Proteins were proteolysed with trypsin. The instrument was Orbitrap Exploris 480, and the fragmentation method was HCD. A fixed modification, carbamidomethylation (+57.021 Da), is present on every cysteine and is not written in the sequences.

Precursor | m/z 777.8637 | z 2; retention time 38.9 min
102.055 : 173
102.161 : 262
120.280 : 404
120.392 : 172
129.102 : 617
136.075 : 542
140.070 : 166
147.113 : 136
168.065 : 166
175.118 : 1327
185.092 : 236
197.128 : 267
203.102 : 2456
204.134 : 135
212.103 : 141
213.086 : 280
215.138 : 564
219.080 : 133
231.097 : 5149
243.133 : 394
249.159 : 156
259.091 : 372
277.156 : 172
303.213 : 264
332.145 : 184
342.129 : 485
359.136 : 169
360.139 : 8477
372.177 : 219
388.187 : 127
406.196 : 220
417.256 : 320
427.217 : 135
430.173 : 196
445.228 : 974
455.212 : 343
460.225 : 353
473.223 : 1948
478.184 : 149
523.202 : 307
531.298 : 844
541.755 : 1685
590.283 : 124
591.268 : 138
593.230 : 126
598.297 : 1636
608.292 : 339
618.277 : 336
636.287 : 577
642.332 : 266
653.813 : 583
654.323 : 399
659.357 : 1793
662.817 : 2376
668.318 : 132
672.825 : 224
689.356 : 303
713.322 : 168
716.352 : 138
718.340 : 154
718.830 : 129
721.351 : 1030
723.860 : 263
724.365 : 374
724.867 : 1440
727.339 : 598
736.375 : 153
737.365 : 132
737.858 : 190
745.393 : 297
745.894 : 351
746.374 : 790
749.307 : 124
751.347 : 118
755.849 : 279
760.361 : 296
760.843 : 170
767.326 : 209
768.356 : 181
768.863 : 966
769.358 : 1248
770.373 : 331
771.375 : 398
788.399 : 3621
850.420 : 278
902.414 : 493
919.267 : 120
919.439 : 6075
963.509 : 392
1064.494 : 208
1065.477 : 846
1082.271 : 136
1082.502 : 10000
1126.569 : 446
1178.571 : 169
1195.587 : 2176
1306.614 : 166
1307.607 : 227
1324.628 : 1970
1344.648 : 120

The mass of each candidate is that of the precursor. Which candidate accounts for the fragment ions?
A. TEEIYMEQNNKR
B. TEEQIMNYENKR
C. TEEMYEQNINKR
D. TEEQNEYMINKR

It is A, TEEIYMEQNNKR. Ion types: b and y; matched: 20 for A, 10 for B, 10 for C and 10 for D.

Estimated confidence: very strong, 99%
Peak identities:
* 1082.50 = y8
* 360.14 = b3
* 919.44 = y7
* 231.10 = b2
* 788.40 = y6
* 203.10 = a2
* 662.82 = y10²⁺
* 1195.59 = y9
* 1324.63 = y10
* 473.22 = b4
* 659.36 = y5
* 541.76 = y8²⁺
* 598.30 = y9²⁺
* 175.12 = y1
* 769.36 = p-H2O²⁺+i
* 445.23 = a4
* 768.86 = p-H2O²⁺
* 1065.48 = y8-NH3
* 531.30 = y4
* 727.34 = y11²⁺
* 653.81 = y10-H2O²⁺
* 636.29 = b5
* 215.14 = int EI-CO
* 136.08 = Y immonium
* 902.41 = y7-NH3
* 342.13 = b3-H2O
* 771.38 = y6-NH3
* 243.13 = int EI
* 259.09 = int EE
* 460.23 = y7²⁺
* 455.21 = b4-H2O
* 608.29 = a5
* 618.28 = b5-H2O
* 417.26 = y3
* 213.09 = b2-H2O
* 642.33 = y5-NH3
* 303.21 = y2
* 1307.61 = y10-NH3
* 406.20 = int EIY
* 372.18 = int EEI
* 767.33 = b6
* 1064.49 = y8-H2O
* 332.15 = a3
* 102.06 = E immonium
* 277.16 = int IY
* 1306.61 = y10-H2O
* 249.16 = int IY-CO
* 718.34 = y11-H2O²⁺
* 718.83 = y11-NH3²⁺
* 388.19 = int EIY-H2O